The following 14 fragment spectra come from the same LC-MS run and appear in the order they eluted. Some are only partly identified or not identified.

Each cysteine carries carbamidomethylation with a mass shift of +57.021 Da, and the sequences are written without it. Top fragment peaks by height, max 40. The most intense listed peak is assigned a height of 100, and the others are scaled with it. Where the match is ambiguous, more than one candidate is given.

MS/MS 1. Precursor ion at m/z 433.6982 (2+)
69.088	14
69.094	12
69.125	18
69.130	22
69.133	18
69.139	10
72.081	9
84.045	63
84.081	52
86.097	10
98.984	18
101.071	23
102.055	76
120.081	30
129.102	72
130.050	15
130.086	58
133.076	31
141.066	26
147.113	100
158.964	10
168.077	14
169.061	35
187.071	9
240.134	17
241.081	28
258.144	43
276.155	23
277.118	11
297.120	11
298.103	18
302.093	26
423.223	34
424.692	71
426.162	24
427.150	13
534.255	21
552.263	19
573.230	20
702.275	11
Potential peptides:
  QGEEFEK - 0.99
Modifications: none
Observed mass: 865.382 Da
Residues whose order the peaks leave open: Q1-E3
Peak assignments: 84.045 (imm(E-H2O)) | 84.081 (imm(K-NH3)) | 101.071 (a(1)+) | 102.055 (imm(E)) | 120.081 (imm(F)) | 129.102 (y(1)-H2O+) | 130.086 (y(1)-NH3+) | 147.113 (y(1)+) | 168.077 (b(2)-H2O+) | 169.061 (b(2)-NH3+) | 187.071 (internal-GE) | 258.144 (y(2)-H2O+) | 276.155 (y(2)+) | 277.118 (internal-EF) | 297.120 (b(3)-H2O+) | 298.103 (b(3)-NH3+) | 423.223 (y(3)+) | 424.692 (parent-H2O++) | 426.162 (b(4)-H2O+) | 427.150 (b(4)-NH3+) | 534.255 (y(4)-H2O+) | 552.263 (y(4)+) | 573.230 (b(5)-H2O+) | 702.275 (b(6)-H2O+)

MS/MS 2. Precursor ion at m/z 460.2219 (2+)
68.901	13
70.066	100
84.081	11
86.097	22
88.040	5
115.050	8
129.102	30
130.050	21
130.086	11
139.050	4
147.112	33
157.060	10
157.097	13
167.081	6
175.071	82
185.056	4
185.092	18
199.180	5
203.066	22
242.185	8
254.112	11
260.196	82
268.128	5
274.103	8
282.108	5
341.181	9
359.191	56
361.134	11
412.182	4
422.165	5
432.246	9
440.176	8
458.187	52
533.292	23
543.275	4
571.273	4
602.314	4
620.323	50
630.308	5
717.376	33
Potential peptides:
  DSPSTGDIK - 0.99
Modifications: none
Observed mass: 918.429 Da
Residues whose order the peaks leave open: D1-S2, G6-D7
Peak assignments: 70.066 (imm(P)) | 84.081 (imm(K-NH3)) | 86.097 (imm(L/I)) | 88.040 (a(1)+) | 129.102 (y(1)-H2O+) | 130.086 (y(1)-NH3+) | 147.112 (y(1)+) | 157.097 (internal-SP-CO) | 167.081 (internal-SP-H2O) | 175.071 (a(2)+) | 185.056 (b(2)-H2O+) | 185.092 (internal-SP) | 203.066 (b(2)+) | 242.185 (y(2)-H2O+) | 260.196 (y(2)+) | 274.103 (internal-TGD) | 282.108 (b(3)-H2O+) | 359.191 (y(7)++) | 361.134 (internal-STGD) | 432.246 (y(4)+) | 458.187 (internal-PSTGD) | 533.292 (y(5)+) | 571.273 (internal-PSTGDI) | 602.314 (y(6)-H2O+) | 620.323 (y(6)+) | 717.376 (y(7)+)

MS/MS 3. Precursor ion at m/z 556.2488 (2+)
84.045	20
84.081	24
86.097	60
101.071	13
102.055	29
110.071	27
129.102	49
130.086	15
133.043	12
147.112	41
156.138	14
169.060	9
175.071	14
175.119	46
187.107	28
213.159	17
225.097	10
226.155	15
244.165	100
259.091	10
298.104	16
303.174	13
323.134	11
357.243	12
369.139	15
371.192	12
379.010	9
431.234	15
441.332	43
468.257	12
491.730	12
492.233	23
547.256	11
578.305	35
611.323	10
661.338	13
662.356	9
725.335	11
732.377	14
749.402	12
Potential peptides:
  EGEAM[Oxidation]FQQR - 0.90
Modifications: oxidation on M5
Observed mass: 1110.483 Da
Residues whose order the peaks leave open: G2-A4
Peak assignments: 84.045 (imm(E-H2O)) | 101.071 (imm(Q)) | 102.055 (a(1)+) | 169.060 (b(2)-H2O+) | 175.119 (y(1)+) | 298.104 (b(3)-H2O+) | 303.174 (y(2)+) | 369.139 (b(4)-H2O+) | 431.234 (y(3)+) | 491.730 (y(8)++) | 578.305 (y(4)+) | 661.338 (y(5)-CH4SO+) | 725.335 (y(5)+) | 732.377 (y(6)-CH4SO+)

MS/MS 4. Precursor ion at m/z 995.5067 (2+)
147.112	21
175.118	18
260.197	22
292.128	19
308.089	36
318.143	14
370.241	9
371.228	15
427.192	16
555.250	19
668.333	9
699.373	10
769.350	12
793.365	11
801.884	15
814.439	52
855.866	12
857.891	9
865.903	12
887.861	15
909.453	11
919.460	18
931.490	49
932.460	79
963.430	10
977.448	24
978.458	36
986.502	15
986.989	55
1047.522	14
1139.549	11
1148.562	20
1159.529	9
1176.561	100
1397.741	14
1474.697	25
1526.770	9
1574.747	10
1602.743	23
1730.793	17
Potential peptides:
  ATYQEGLRQEPSNQQLK - 0.99
Modifications: none
Observed mass: 1988.999 Da
Residues whose order the peaks leave open: A1-T2, Y3-Q4, G6-R8, P11-N13
Peak assignments: 147.112 (y(1)+) | 260.197 (y(2)+) | 292.128 (internal-YQ) | 318.143 (b(3)-H2O+) | 370.241 (y(3)-H2O+) | 371.228 (y(3)-NH3+) | 427.192 (internal-PSNQ) | 555.250 (internal-PSNQQ) | 668.333 (internal-PSNQQL) | 699.373 (y(12)++) | 793.365 (b(14)-NH3++) | 801.884 (b(14)++) | 814.439 (y(7)+) | 865.903 (b(15)++) | 909.453 (y(15)++) | 919.460 (b(8)+) | 986.502 (parent-H2O++) | 986.989 (parent-NH3++) | 1047.522 (b(9)+) | 1148.562 (a(10)+) | 1159.529 (b(10)-NH3+) | 1176.561 (b(10)+) | 1397.741 (y(12)+) | 1474.697 (b(13)+) | 1526.770 (y(13)+) | 1574.747 (a(14)+) | 1602.743 (b(14)+) | 1730.793 (b(15)+)

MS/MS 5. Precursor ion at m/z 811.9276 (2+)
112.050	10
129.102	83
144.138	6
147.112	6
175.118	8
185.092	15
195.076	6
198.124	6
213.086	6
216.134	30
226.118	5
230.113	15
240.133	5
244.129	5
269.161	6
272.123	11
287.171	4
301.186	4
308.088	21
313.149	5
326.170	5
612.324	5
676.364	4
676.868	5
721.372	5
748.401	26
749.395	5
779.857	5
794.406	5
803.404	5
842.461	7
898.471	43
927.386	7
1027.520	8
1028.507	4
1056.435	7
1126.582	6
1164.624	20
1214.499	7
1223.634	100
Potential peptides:
  [Acetyl]-AASKPVEPQSGSGLPR - 0.90
Modifications: acetylation on the N-terminus
Observed mass: 1621.841 Da
Residues whose order the peaks leave open: A1-A2, P8-P15
Peak assignments: 175.118 (y(1)+) | 185.092 (b(2)+) | 244.129 (a(3)+) | 269.161 (internal-ASK-H2O) | 272.123 (b(3)+) | 287.171 (internal-ASK) | 313.149 (internal-PQS) | 326.170 (internal-PVE) | 612.324 (y(12)++) | 676.364 (y(13)++) | 676.868 (y(13)++ M+1) | 898.471 (y(9)+) | 1027.520 (y(10)+) | 1126.582 (y(11)+) | 1223.634 (y(12)+)

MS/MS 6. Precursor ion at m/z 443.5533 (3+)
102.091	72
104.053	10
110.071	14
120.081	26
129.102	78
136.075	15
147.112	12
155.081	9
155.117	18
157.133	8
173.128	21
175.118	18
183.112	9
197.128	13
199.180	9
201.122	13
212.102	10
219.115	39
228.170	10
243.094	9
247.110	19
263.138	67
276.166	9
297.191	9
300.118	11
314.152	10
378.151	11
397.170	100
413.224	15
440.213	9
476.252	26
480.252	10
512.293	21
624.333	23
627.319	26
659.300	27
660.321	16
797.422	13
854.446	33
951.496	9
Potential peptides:
  M[Oxidation]VMPGGIDVHTR - 0.95
Modifications: oxidation on M1
Observed mass: 1327.638 Da
Residues whose order the peaks leave open: M1-V2, G6-I7
Peak assignments: 104.053 (imm(M)) | 110.071 (imm(H)) | 175.118 (y(1)+) | 183.112 (b(2)-CH4SO+) | 212.102 (internal-PGG) | 219.115 (a(2)+) | 247.110 (b(2)+) | 276.166 (y(2)+) | 314.152 (b(3)-CH4SO+) | 378.151 (b(3)+) | 413.224 (y(3)+) | 440.213 (internal-PGGID) | 476.252 (y(9)++) | 512.293 (y(4)+) | 627.319 (y(5)+) | 797.422 (y(7)+) | 854.446 (y(8)+) | 951.496 (y(9)+)

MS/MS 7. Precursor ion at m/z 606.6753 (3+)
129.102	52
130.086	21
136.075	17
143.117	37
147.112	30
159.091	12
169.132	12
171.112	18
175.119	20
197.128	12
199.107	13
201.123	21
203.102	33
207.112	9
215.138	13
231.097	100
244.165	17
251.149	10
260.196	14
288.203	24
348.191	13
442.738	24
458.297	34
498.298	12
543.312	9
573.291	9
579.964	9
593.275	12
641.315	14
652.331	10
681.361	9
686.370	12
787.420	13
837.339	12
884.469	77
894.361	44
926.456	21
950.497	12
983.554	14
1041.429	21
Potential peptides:
  KLDRPPENPVVDPTIK - 0.90
Modifications: none
Observed mass: 1817.004 Da
Residues whose order the peaks leave open: K1-N8, P9-D12, P13-T14
Peak assignments: 129.102 (y(1)-H2O+) | 130.086 (y(1)-NH3+) | 147.112 (y(1)+) | 260.196 (y(2)+) | 458.297 (y(4)+) | 950.497 (b(8)+)
Probably mixed in: TEVPTIAEEPK (2+, m/z 607.32): 231.097 (b(2)+) | 244.165 (y(2)+) | 573.291 (y(5)+) | 686.370 (y(6)+) | 787.420 (y(7)+) | 884.469 (y(8)+)

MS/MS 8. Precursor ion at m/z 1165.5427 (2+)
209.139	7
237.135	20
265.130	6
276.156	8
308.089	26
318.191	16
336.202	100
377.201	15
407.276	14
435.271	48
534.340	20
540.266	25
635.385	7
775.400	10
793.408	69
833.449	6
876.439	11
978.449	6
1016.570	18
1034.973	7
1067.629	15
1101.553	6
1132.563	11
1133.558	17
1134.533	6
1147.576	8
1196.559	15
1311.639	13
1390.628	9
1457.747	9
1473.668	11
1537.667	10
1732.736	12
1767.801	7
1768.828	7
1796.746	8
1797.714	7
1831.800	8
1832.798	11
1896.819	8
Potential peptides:
  VVHVVTSEM[Oxidation]DNYM[Oxidation]PGVYTEK - 0.90
Modifications: oxidation on M9 and oxidation on M13
Observed mass: 2329.071 Da
Residues whose order the peaks leave open: V1-H3, S7-Y12, P14-V16, E19-K20
Peak assignments: 209.139 (internal-VH-CO) | 237.135 (internal-VH) | 276.156 (y(2)+) | 318.191 (b(3)-H2O+) | 336.202 (b(3)+) | 377.201 (y(3)+) | 407.276 (a(4)+) | 435.271 (b(4)+) | 534.340 (b(5)+) | 540.266 (y(4)+) | 635.385 (b(6)+) | 775.400 (y(7)-H2O+) | 793.408 (y(7)+) | 833.449 (b(8)-H2O+) | 876.439 (y(8)-CH4SO+) | 1390.628 (b(12)+) | 1473.668 (b(13)-CH4SO+) | 1537.667 (b(13)+) | 1732.736 (y(15)-CH4SO+) | 1796.746 (y(15)+) | 1831.800 (y(16)-CH4SO+) | 1832.798 (y(16)-CH4SO+ M+1)

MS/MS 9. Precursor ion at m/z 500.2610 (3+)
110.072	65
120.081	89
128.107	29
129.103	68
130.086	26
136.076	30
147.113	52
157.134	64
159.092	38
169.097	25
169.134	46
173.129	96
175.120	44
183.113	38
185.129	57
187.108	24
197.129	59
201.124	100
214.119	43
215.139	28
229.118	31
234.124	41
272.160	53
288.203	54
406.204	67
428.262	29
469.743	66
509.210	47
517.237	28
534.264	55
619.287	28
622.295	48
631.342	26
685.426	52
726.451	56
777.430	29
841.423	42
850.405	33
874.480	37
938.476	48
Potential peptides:
  VTVNFPPAIHEM[Oxidation]K - 0.90
Modifications: oxidation on M12
Observed mass: 1497.761 Da
Residues whose order the peaks leave open: V1-T2, V3-F5, P7-M12
Peak assignments: 110.072 (imm(H)) | 120.081 (imm(F)) | 129.103 (y(1)-H2O+) | 130.086 (y(1)-NH3+) | 147.113 (y(1)+) | 173.129 (a(2)+) | 183.113 (b(2)-H2O+) | 201.124 (b(2)+) | 469.743 (y(8)++) | 777.430 (y(7)-CH4SO+) | 841.423 (y(7)+) | 874.480 (y(8)-CH4SO+) | 938.476 (y(8)+)

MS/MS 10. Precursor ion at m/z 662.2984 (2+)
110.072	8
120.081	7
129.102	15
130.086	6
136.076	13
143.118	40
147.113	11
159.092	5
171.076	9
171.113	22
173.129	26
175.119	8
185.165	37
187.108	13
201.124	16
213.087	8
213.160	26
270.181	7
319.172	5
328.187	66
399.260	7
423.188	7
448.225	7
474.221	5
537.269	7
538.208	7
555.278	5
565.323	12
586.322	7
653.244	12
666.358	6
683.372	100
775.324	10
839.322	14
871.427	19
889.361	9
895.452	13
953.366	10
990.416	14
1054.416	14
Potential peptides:
  GEPGM[Oxidation]M[Oxidation]GFPGRR - 0.60
Observed mass: 1322.582 Da
Peak assignments: 120.081 (imm(F)) | 175.119 (y(1)+) | 839.322 (b(8)+)
Probably mixed in: IVDVPDPPENVK (2+, m/z 661.35): 147.113 (y(1)+) | 213.160 (b(2)+) | 328.187 (b(3)+) | 586.322 (y(5)+) | 683.372 (y(6)+) | 895.452 (y(8)+)

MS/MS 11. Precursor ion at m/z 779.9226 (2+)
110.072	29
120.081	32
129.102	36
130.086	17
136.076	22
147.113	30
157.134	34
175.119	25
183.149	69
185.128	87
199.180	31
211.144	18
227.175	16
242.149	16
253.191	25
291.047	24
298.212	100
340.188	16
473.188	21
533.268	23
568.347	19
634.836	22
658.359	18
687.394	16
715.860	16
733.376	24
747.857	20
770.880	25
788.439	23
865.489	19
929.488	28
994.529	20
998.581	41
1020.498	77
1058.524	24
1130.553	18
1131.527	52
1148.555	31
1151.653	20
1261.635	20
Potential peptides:
  ALLIQGTESLNNASK - 0.99
Modifications: none
Observed mass: 1557.831 Da
Residues whose order the peaks leave open: A1-L2, G6-E8, S9-L10, N11-S14
Peak assignments: 129.102 (y(1)-H2O+) | 130.086 (y(1)-NH3+) | 147.113 (y(1)+) | 157.134 (a(2)+) | 185.128 (b(2)+) | 199.180 (internal-LL-CO) | 227.175 (internal-LL) | 242.149 (internal-IQ) | 298.212 (b(3)+) | 533.268 (y(5)+) | 733.376 (y(7)+) | 1020.498 (y(10)+) | 1130.553 (y(11)-H2O+) | 1131.527 (y(11)-NH3+) | 1148.555 (y(11)+) | 1261.635 (y(12)+)

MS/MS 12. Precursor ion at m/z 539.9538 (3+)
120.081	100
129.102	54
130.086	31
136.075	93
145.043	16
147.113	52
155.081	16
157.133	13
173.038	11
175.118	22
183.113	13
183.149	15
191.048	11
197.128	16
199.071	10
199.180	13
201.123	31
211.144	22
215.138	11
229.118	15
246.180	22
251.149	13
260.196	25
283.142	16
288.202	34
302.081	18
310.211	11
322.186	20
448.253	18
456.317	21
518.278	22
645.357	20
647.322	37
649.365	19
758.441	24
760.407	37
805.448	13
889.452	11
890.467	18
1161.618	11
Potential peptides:
  IDDISALSDLYHKK - 0.90
Modifications: none
Observed mass: 1616.840 Da
Residues whose order the peaks leave open: I1-D2, D3-I4, S5-L7, S8-K13
Peak assignments: 129.102 (y(1)-H2O+) | 130.086 (y(1)-NH3+) | 136.075 (imm(Y)) | 147.113 (y(1)+) | 201.123 (a(2)+) | 229.118 (b(2)+) | 890.467 (y(7)+) | 1161.618 (y(10)+)

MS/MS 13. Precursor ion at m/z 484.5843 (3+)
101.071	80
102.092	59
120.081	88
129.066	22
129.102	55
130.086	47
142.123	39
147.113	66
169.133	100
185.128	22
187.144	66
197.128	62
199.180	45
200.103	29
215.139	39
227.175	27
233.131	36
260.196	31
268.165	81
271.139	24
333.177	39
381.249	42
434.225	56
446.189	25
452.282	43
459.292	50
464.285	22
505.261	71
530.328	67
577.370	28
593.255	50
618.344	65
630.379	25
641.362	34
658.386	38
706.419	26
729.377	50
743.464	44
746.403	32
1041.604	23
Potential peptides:
  TTENFLQLATGEK - 0.99
Modifications: none
Observed mass: 1450.731 Da
Residues whose order the peaks leave open: T1-N4, G11-E12
Peak assignments: 101.071 (imm(Q)) | 120.081 (imm(F)) | 129.102 (y(1)-H2O+) | 130.086 (y(1)-NH3+) | 147.113 (y(1)+) | 333.177 (y(3)+) | 434.225 (y(4)+) | 446.189 (b(4)+) | 505.261 (y(5)+) | 593.255 (b(5)+) | 618.344 (y(6)+) | 729.377 (y(7)-NH3+) | 746.403 (y(7)+)
Probably mixed in: LTPVALAQQAAQLK (3+, m/z 484.62): 215.139 (b(2)+) | 260.196 (y(2)+) | 459.292 (y(4)+) | 530.328 (y(5)+) | 658.386 (y(6)+) | 1041.604 (y(10)+)

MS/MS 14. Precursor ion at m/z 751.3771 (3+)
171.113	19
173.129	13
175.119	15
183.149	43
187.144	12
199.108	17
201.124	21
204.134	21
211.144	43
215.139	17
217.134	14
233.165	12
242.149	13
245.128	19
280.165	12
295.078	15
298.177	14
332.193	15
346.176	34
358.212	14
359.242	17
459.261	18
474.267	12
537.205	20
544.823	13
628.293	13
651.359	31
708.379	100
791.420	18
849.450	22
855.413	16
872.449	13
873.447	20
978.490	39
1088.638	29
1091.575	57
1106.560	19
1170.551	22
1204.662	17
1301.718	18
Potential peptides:
  TPFLLSGTTYSDLM[Oxidation]PHDLAR as its M+1 isotope - 0.90
Modifications: oxidation on M14
Observed mass: 2251.109 Da (M+1 peak)
Residues whose order the peaks leave open: T1-P2, L5-Y10, S11-L13, P15-H16, L18-A19
Peak assignments: 171.113 (a(2)+) | 175.119 (y(1)+) | 199.108 (b(2)+) | 346.176 (b(3)+) | 358.212 (internal-PFL) | 359.242 (y(3)+) | 459.261 (b(4)+) | 474.267 (y(4)+) | 708.379 (y(6)+) | 791.420 (y(7)-CH4SO+) | 855.413 (y(7)+) | 1106.560 (y(10)-CH4SO+) | 1170.551 (y(10)+)
Probably mixed in: ISPLLEEQFLQGK (2+, m/z 751.42): 201.124 (b(2)+) | 204.134 (y(2)+) | 298.177 (b(3)+) | 332.193 (y(3)+) | 849.450 (y(7)+) | 978.490 (y(8)+) | 1091.575 (y(9)+) | 1204.662 (y(10)+) | 1301.718 (y(11)+)

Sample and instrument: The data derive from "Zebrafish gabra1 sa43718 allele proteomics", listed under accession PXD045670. The sample was taken from Danio rerio. Sample conditions: material: whole brain homogenate. Protein digestion was performed with trypsin. The instrument in this experiment was Q Exactive.